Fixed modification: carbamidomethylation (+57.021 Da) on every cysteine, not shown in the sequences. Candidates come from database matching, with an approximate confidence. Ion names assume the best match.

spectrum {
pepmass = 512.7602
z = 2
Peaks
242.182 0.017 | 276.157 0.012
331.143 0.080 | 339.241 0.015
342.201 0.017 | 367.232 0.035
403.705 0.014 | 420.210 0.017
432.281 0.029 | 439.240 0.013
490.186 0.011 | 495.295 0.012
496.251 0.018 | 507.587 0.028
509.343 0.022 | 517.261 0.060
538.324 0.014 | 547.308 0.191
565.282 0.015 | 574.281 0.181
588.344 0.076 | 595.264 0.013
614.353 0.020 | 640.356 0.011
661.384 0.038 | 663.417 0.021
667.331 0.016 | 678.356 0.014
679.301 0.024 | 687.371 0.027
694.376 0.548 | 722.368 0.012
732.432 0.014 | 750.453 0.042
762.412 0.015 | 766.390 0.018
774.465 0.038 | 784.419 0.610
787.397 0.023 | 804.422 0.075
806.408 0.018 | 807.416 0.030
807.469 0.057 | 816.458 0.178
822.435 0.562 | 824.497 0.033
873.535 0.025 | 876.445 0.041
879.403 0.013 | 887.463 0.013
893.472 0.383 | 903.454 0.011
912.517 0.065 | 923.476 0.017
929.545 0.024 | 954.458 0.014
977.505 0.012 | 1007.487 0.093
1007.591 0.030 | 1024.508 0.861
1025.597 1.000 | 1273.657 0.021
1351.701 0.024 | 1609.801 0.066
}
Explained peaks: 432.281 -> y3, 547.308 -> y4, 694.376 -> y5, 822.435 -> y6, 893.472 -> y7, 331.143 -> b3, 804.422 -> y6-H2O, 876.445 -> y7-NH3, 1024.508 -> precursor
Possible identities:
1. MAQFDAK(hib)K (moderate, 65%)
2. MAQFDAKK(hib) (very weak, 25%)
These differ only in where the modification sits.
Species: Mus musculus | Measured neutral mass: 1023.506 Da

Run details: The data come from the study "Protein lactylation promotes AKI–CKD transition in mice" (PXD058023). Biological source: Mus musculus. Sample details: material: kidney. Protein digestion was performed with trypsin. Which instrument? timsTOF Pro. The peak lists were processed by MaxQuant, which moves fragments of known charge to their 1+ m/z.